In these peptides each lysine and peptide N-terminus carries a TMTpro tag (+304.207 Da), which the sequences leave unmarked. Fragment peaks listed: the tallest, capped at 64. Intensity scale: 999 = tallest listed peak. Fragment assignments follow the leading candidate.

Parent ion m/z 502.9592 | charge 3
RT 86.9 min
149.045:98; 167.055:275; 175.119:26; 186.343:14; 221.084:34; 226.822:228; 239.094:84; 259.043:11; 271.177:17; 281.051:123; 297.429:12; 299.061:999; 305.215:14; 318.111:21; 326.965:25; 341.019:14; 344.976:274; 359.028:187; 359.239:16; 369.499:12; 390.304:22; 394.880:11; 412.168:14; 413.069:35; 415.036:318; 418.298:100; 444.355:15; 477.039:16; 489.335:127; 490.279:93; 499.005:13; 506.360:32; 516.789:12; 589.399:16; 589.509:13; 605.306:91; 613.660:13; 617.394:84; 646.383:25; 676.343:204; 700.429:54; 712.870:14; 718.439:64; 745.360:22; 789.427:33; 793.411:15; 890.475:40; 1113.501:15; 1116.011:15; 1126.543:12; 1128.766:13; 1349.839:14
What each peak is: y1+ +R at 175.119, y3+ +AL at 359.239, y4+ +M at 490.279, y5+ +D at 605.306, y6+ +A at 676.343, y7+ +I at 789.427, y8+ +T at 890.475, b1+ +L at 418.298, b2+ +A at 489.335, b3+ +Q at 617.394, b4+ +T at 718.439, y2-NH3+ at 271.177, b4-H2O+ at 700.429, a1+ at 390.304, a3+ at 589.399, internal ADM at 318.111, whole tag at 305.215
Proposed peptide: LAQTIADMALR
Reliability: 99%
PTMs: only the fixed ones | Theoretical neutral mass: 1505.8560 Da | Precursor neutral mass: 1505.856 Da | Residues the ladder does not order: A9-L10

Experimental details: Enzyme used for proteolysis: trypsin. The experiment used Orbitrap Fusion Lumos as its mass spectrometer.